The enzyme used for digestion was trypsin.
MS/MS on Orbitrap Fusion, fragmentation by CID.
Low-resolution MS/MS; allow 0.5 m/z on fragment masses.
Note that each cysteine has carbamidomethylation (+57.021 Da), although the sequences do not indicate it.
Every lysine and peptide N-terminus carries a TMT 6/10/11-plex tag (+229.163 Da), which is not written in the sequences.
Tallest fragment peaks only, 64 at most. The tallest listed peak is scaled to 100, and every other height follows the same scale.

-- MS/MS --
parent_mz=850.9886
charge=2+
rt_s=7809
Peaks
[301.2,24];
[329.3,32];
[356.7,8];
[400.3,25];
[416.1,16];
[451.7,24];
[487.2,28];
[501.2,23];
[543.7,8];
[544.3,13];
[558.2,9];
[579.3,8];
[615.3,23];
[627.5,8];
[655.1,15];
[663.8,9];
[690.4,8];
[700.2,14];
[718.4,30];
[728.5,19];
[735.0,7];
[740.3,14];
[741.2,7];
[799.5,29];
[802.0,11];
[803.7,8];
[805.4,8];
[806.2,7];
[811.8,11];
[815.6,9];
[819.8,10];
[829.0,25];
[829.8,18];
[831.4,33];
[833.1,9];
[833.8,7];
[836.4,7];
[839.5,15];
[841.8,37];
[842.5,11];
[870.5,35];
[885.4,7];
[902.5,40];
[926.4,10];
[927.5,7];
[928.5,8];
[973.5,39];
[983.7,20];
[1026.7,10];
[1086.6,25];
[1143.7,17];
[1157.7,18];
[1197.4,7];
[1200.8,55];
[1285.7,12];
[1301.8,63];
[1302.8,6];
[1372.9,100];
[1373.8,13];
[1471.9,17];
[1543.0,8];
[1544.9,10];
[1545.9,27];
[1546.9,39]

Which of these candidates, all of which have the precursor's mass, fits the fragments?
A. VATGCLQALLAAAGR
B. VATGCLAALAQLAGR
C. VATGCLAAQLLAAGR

B. Matches (b and y ions) = 12 for A, 22 for B and 17 for C.

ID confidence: 99%
Fragment annotation: a1+ 301.2 | b1+ 329.3 | b2+ 400.3 | b3+ 501.2 | y5+ 544.3 | y6+ 615.3 | a5+ 690.4 | b5+ 718.4 | y7+ 728.5 | y8+ 799.5 | b6+ 831.4 | precursor-H2O++ 841.8 | y9+ 870.5 | b7+ 902.5 | b8+ 973.5 | y10+ 983.7 | b9+ 1086.6 | y11+ 1143.7 | b10+ 1157.7 | y12+ 1200.8 | b11+ 1285.7 | y13+ 1301.8 | y13+ 13C 1302.8 | y14+ 1372.9 | y14+ 13C 1373.8